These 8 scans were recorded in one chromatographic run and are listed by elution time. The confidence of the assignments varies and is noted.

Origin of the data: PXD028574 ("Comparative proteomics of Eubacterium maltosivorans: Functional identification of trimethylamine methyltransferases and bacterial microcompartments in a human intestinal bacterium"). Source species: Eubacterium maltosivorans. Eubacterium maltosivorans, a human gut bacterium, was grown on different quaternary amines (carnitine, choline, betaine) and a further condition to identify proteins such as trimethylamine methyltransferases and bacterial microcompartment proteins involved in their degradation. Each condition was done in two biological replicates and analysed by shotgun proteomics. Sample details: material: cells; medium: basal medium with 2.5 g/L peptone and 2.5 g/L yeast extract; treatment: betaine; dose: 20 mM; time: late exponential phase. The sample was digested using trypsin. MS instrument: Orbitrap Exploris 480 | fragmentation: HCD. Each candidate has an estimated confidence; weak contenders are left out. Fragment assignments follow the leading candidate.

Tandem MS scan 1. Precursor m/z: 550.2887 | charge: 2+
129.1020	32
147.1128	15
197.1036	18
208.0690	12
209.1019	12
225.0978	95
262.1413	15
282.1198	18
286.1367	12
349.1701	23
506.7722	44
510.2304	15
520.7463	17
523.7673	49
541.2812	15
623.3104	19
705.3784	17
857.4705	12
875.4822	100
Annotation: y1 (147.11), y2 (262.14), y3 (349.17), y6 (705.38), y8 (875.48), y9++ (506.77), b2 (225.10), b3 (282.12), b5 (510.23), b6 (623.31), y1-H2O (129.10), y8-H2O (857.47), a2 (197.10), p-H2O++ (541.28)
Possible identities:
  SHGIDLKSDK, probability 99%
Modifications: none
Explained intensity: 81%
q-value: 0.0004
Protein's organism: Eubacterium maltosivorans

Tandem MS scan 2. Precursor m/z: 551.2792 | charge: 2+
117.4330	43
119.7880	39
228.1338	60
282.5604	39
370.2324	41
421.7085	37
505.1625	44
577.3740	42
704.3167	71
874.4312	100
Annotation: y6 (704.32), y8 (874.43), b2 (228.13)
Possible identities:
  VQAVAVEDDR, probability 60%

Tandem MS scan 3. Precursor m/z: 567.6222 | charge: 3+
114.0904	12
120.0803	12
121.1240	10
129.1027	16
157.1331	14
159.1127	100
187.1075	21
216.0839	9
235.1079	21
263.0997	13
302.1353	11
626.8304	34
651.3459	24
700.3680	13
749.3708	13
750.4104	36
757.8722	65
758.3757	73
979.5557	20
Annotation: y5 (651.35), y6 (750.41), y8 (979.56), y11++ (626.83), y12++ (700.37), y13++ (757.87), b2 (187.11), b3 (302.14), y13-NH3++ (749.37), a2 (159.11), internal FS (235.11), F immonium (120.08), y13++ iso1 (758.38)
Possible identities:
  SVDFSGETKVVETFR, probability 90%
Modifications: none
Explained intensity: 86%
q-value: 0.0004
Protein's organism: Eubacterium maltosivorans

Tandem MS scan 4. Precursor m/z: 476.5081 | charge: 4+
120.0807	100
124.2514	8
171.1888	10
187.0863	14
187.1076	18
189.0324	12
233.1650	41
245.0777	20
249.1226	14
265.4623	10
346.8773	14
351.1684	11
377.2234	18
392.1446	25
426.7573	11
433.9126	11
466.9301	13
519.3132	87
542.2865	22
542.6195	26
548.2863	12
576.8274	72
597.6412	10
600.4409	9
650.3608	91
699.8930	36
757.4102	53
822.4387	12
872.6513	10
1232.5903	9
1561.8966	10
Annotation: y6++ (377.22), y7++ (426.76), y9++ (519.31), y10++ (576.83), y11++ (650.36), y11+++ (433.91), y12++ (699.89), y12+++ (466.93), y13++ (757.41), y14+++ (548.29), a2 (233.17), internal ED (245.08), internal FED (392.14), F immonium (120.08)
Possible identities:
  LFEDVFDGKVPERVPR, probability 99%
Modifications: none
Explained intensity: 73%
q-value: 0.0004
Protein's organism: Eubacterium maltosivorans

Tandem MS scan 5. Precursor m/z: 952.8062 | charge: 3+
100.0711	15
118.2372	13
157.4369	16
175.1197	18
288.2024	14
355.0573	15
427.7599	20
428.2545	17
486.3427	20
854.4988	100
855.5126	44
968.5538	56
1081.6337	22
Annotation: y1 (175.12), y2 (288.20), y4 (486.34), y8 (854.50), y8++ (427.76), y9 (968.55), y10 (1081.63)
Possible identities:
  VFESEEAAQEAINNDQINPGDVVVIR, probability 60%

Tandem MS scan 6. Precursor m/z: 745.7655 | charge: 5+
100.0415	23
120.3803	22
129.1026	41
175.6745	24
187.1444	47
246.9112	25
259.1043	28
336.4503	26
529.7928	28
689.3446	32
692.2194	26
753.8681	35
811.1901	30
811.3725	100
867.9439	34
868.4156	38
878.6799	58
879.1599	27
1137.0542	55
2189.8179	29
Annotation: y11++ (689.34), y12++ (753.87), y13++ (811.37), y19++ (1137.05), y1-H2O (129.10), a2 (187.14)
Possible identities:
  TLYREFAENEAKPIAQEIDEEERFPQETVDK, probability 60%

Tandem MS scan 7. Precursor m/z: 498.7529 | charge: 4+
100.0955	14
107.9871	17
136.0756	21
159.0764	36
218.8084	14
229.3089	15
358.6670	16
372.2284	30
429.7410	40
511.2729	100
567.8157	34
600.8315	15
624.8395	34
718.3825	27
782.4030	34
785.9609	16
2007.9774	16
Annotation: y6++ (372.23), y7++ (429.74), y8++ (511.27), y9++ (567.82), y10++ (624.84), y12++ (782.40), a2 (159.08), Y immonium (136.08)
Possible identities:
  DANKEWNLYDLADRIR, probability 90%
Modifications: none
Explained intensity: 69%
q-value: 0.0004
Protein's organism: Eubacterium maltosivorans

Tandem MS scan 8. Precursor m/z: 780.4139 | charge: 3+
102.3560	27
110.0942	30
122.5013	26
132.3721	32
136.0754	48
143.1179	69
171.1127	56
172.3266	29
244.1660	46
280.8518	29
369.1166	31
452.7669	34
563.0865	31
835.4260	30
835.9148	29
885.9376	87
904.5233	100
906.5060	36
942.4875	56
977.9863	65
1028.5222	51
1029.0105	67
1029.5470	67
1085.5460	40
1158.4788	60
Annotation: y2 (244.17), y15++ (885.94), y16++ (942.49), y17++ (977.99), y18++ (1028.52), b2 (171.11), a2 (143.12)
Possible identities:
  AVITALTSTFFNEETDRKAPK, probability 90%
Modifications: none
Explained intensity: 37%
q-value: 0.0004
Protein's organism: Eubacterium maltosivorans